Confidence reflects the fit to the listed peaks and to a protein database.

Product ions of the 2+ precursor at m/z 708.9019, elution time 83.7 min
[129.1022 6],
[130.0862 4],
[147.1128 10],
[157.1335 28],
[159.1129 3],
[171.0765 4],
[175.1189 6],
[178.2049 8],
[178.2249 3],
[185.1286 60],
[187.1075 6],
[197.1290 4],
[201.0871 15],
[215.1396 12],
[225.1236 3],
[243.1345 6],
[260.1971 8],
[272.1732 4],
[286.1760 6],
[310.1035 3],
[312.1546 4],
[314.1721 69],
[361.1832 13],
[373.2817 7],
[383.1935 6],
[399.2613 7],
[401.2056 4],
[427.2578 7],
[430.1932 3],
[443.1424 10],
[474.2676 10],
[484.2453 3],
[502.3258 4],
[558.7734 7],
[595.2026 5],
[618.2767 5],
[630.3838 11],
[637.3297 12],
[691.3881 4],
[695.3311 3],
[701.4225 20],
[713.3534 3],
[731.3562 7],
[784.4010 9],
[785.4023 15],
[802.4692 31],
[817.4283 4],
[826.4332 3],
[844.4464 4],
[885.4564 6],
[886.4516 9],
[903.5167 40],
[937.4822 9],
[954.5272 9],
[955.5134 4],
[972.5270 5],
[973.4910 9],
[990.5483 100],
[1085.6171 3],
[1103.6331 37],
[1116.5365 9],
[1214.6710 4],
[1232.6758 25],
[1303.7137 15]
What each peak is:
mz,ion
147.1128,y1 +K
260.1971,y2 +I
373.2817,y3 +I
502.3258,y4 +E
630.3838,y5 +Q
701.4225,y6 +A
802.4692,y7 +T
903.5167,y8 +T
990.5483,y9 +S
1103.6331,y10 +L
1232.6758,y11 +E
1303.7137,y12 +A
185.1286,b2 +IA
314.1721,b3 +E
427.2578,b4 +L
129.1022,y1-H2O
130.0862,y1-NH3
1085.6171,y10-H2O
1214.6710,y11-H2O
157.1335,a2
286.1760,a3
399.2613,a4
201.0871,internal-AE
215.1396,internal-EL-CO
225.1236,internal-EL-H2O
243.1345,internal-EL
401.2056,internal-AELS
430.1932,internal-TAQE
Possible identities:
  IAELSTTAQEIIK [confident]
PTMs: none
Theoretical neutral mass: 1415.7872 Da
Bond coverage: 12 of 12

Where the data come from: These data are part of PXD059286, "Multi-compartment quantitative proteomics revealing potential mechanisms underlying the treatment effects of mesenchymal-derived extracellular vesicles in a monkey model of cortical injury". The origin of the sample is Macaca mulatta. Sample details: material: depleted plasma; health: cortical injury of primary motor cortex; time: 14 days after injury (before second infusion). Digestion protease: trypsin. Spectra were recorded on Orbitrap Fusion Lumos using HCD fragmentation.